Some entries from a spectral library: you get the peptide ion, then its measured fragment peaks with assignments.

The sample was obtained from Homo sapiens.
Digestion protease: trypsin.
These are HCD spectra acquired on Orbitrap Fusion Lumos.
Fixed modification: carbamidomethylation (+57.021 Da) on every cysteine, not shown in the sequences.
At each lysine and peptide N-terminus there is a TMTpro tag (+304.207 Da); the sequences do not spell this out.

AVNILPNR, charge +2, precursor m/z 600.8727
110.072,6
115.621,2
116.179,3
175.119,22 y1
178.403,3
178.409,35
212.103,5
229.130,2
230.170,10
233.180,3
272.136,6 y2-NH3
305.215,5 tag ion
323.225,13
326.183,3
348.257,4 a1
352.162,4
362.236,3
369.188,31 y3-NH3
376.252,14 b1
386.215,18 y3
448.285,2
451.320,4
475.321,7 b2
476.280,25
482.273,3 y4-NH3
499.299,7 y4
561.369,5 a3
565.331,3
568.891,12
589.363,39 b3
591.869,4 precursor-H2O++
592.360,13 precursor-NH3++
612.383,5 y5
633.860,3
674.453,6 a4
690.410,2
702.447,35 b4
709.399,4 y6-NH3
718.405,10
726.426,7 y6
746.416,3
787.536,3 a5
815.531,30 b5
825.494,11 y7
896.531,5
968.565,4
971.575,13
981.655,2
1022.577,8
1025.587,3
1026.589,4
1027.594,5
1028.595,9
1038.605,15
1039.602,57
1040.602,95
1043.612,52
1044.615,71
1045.619,100
1067.597,2
1068.596,5
1069.602,6
1070.602,6
1073.614,6
Assignment confidence: firm